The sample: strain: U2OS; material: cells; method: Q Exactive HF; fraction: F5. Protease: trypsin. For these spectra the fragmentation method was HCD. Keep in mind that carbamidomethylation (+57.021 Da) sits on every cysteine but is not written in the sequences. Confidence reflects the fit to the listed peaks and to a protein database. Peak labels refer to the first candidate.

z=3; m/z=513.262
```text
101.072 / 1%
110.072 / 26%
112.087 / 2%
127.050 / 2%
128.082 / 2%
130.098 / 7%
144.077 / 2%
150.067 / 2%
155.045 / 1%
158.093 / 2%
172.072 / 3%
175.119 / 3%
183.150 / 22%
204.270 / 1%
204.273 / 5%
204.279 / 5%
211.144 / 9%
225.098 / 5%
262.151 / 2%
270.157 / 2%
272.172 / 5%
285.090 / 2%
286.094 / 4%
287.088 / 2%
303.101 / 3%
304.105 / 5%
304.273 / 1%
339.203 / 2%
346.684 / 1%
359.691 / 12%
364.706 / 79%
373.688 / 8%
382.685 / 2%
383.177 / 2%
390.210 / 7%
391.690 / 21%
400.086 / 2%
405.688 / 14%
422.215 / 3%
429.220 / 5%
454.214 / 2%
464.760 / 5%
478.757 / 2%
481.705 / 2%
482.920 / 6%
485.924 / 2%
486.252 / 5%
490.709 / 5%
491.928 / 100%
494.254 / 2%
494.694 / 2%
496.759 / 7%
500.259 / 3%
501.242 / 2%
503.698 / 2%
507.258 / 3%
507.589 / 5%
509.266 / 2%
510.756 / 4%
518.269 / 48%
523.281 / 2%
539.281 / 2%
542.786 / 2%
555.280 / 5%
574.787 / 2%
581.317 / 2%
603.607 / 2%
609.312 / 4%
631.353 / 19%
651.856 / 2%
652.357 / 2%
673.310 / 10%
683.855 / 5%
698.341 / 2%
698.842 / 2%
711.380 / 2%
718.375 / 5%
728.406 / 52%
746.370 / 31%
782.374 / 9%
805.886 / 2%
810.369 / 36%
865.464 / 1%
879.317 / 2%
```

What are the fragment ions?
mz,ion
175.119,y1
262.151,y2
390.210,y3
518.269,y4
631.353,y5
728.406,y6
364.706,y6 2+
865.464,y7
555.280,y9 2+
683.855,y11 2+
494.254,y12 3+
172.072,b2
429.220,b4
673.310,b6
810.369,b7
405.688,b7 2+
454.214,b8 2+
510.756,b9 2+
574.787,b10 2+
158.093,y1-NH3
500.259,y4-H2O
501.242,y4-NH3
711.380,y6-NH3
523.281,y9-CH4SO 2+
651.856,y11-CH4SO 2+
155.045,b2-NH3
609.312,b6-CH4SO
746.370,b7-CH4SO
144.077,a2
782.374,a7
491.928,p-CH4SO 3+
507.258,p-H2O 3+
507.589,p-NH3 3+
183.150,internal PI-CO
211.144,internal PI
339.203,internal PIQ
101.072,imm Q
110.072,imm H
112.087,imm R-NH3
652.357,y11-CH4SO 2+ isotope

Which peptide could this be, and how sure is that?
#1 GNTRPM(+15.99)HPIQQSR, 99%